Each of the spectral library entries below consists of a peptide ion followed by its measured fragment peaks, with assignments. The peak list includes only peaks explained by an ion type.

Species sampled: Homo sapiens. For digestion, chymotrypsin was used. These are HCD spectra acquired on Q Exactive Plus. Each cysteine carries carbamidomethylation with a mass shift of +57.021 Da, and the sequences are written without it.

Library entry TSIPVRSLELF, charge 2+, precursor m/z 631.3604
102.055|3.4 [Imm-E]
120.081|31.9 [Imm-F]
161.092|6.0 [a2]
166.086|26.9 [y1]
171.076|6.4 [b2-H2O]
173.128|3.9 [internal SI-CO]
189.087|19.8 [b2]
201.123|11.9 [internal SI]
279.169|11.1 [y2]
284.160|20.9 [b3-H2O]
353.226|2.6 [internal PVR]
480.779|4.9 [y8 2+]
654.393|3.5 [b6]
682.388|20.9 [internal PVRSLE]
863.490|2.6 [y7]
943.517|2.6 [y8-NH3]
960.550|100.0 [y8]
983.552|28.8 [b9]
1073.626|4.8 [y9]
1096.638|6.7 [b10]
Assignment confidence: high

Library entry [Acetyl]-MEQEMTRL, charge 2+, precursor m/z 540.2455
101.071|45.3 [Imm-Q]
102.055|64.2 [Imm-E]
104.053|55.4 [Imm-M]
112.087|12.2 [Imm-R-NH3]
132.102|42.2 [y1]
146.063|61.6 [a1]
174.058|56.8 [b1]
288.202|31.9 [y2]
303.100|18.4 [b2]
380.196|29.1 [y6-H2O 2+]
389.249|58.2 [y3]
518.236|10.9 [internal EMTR]
520.290|64.4 [y4]
631.321|13.1 [y5-H2O]
649.334|100.0 [y5]
760.359|24.4 [y6-NH3]
777.387|52.2 [y6]
888.419|17.9 [y7-H2O]
906.433|43.0 [y7]
Assignment confidence: high

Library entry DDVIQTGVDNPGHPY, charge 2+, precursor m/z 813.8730
110.071|12.6 [Imm-H]
136.075|3.5 [Imm-Y]
203.065|3.5 [a2]
212.103|3.9 [internal NP]
230.113|6.3 [internal QT]
231.061|22.8 [b2]
242.151|14.1 [internal IQ]
279.133|24.3 [y2]
292.140|12.9 [internal PGH]
302.134|18.1 [a3]
330.129|100.0 [b3]
398.180|5.0 [y3-H2O]
406.183|6.2 [internal NPGH]
416.191|6.2 [y3]
443.213|14.2 [b4]
570.268|37.9 [y5]
583.762|4.1 [y11-H2O 2+]
649.305|5.4 [y12 2+]
684.311|14.1 [y6]
799.336|12.6 [y7]
955.423|24.2 [y9]
1056.471|30.2 [y10]
1166.509|7.1 [y11-H2O]
1167.507|19.1 [y11-NH3]
1184.530|11.5 [y11]
1297.603|4.3 [y12]
Assignment confidence: high

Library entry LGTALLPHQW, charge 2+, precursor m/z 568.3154
101.071|9.3 [Imm-Q]
110.071|20.3 [Imm-H]
143.118|11.4 [a2]
145.097|22.1 [internal TA-CO]
155.081|14.9 [internal TA-H2O]
159.076|12.2 [internal GT]
159.091|8.6 [Imm-W]
171.112|41.3 [b2]
173.092|27.4 [internal TA]
185.127|11.1 [internal AL]
199.180|9.9 [internal LL-CO]
205.097|10.2 [y1]
207.124|11.4 [internal PH-CO]
212.102|27.7 [internal GTA-H2O]
227.175|9.4 [internal LL]
230.114|9.1 [internal GTA]
235.119|100.0 [internal PH]
254.149|41.9 [b3-H2O]
266.125|31.4 [internal HQ]
268.165|20.1 [internal TAL-H2O]
272.160|39.8 [b3]
286.176|19.6 [internal TAL]
315.145|43.6 [y2-H2O]
315.199|14.0 [a4]
316.126|34.1 [y2-NH3]
325.186|49.3 [b4-H2O]
333.155|51.1 [y2]
343.197|31.2 [b4]
348.203|11.2 [internal LPH]
363.177|50.1 [internal PHQ]
428.288|17.6 [a5]
438.271|34.0 [b5-H2O]
456.282|16.5 [b5]
470.213|73.2 [y3]
474.260|10.4 [y8-H2O 2+]
476.262|10.5 [internal LPHQ]
502.768|18.4 [y9-H2O 2+]
549.254|17.5 [y4-H2O]
550.238|14.0 [y4-NH3]
551.352|14.6 [b6-H2O]
680.350|57.0 [y5]
793.433|43.9 [y6]
864.472|26.0 [y7]
1022.540|20.3 [y9]
Assignment confidence: high